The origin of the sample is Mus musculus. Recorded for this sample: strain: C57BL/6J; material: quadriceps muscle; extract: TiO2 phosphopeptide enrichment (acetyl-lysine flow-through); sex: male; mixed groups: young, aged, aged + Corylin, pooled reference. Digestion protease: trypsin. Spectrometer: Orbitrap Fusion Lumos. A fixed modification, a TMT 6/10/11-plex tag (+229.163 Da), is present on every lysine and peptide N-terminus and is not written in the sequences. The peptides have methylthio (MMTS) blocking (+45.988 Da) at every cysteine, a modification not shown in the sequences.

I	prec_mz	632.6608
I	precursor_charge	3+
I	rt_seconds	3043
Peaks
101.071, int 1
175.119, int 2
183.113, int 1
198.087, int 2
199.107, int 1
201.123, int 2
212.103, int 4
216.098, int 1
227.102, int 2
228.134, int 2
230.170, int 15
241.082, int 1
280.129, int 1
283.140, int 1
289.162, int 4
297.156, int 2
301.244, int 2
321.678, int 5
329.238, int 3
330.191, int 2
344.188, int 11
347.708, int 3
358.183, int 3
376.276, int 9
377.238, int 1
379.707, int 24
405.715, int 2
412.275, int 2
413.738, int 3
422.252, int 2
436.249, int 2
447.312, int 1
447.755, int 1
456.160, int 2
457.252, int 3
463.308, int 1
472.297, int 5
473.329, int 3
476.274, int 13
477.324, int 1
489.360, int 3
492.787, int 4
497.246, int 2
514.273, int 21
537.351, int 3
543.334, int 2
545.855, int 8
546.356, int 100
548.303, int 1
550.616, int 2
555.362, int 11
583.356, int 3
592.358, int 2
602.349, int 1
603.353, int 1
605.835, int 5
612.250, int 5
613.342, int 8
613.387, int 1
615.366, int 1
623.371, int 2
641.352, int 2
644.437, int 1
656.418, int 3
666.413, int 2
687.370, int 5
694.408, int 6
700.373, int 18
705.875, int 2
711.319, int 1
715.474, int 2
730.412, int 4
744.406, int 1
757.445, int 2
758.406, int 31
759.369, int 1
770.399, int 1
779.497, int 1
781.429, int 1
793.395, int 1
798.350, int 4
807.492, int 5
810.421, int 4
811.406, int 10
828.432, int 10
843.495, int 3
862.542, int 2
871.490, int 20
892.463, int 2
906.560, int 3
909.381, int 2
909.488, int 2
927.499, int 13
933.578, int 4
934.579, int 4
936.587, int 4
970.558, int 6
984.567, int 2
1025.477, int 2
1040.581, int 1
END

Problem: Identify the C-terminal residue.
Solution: Arginine [R].

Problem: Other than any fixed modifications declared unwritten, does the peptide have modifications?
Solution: Yes; oxidation on M2 and phosphorylation on S13.

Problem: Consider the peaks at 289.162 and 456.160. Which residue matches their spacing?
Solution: The gap comes to 166.998. The residue that fits is serine (S) with phosphorylation, residue mass 166.998.

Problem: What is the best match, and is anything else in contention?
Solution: VM(+15.99)PNAIVQSVGVS(+79.97)GGR
Conf.: 99%

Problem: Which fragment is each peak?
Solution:
- imm. Q, 101.071
- y1, 175.119
- whole tag, 230.170
- internal-PNA, 283.140
- y3, 289.162
- a1, 301.244
- b1, 329.238
- y4-H3PO4, 358.183
- b2-CH4SO, 412.275
- y4, 456.160
- y5-H3PO4, 457.252
- b2, 476.274
- y6-H3PO4, 514.273
- y6, 612.250
- y7-H3PO4, 613.342
- b4-CH4SO, 623.371
- b4, 687.370
- b5-CH4SO, 694.408
- y8-H3PO4, 700.373
- y7, 711.319
- a5, 730.412
- b5, 758.406
- y8, 798.350
- b6-CH4SO, 807.492
- y9-H3PO4, 828.432
- a6, 843.495
- b6, 871.490
- b7-CH4SO, 906.560
- y9-NH3, 909.381
- y10-H3PO4, 927.499
- b7, 970.558
- y10, 1025.477
- y11-H3PO4, 1040.581

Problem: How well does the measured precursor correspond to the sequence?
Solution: Against the calculated m/z of 632.6586, the error is +3.5 ppm.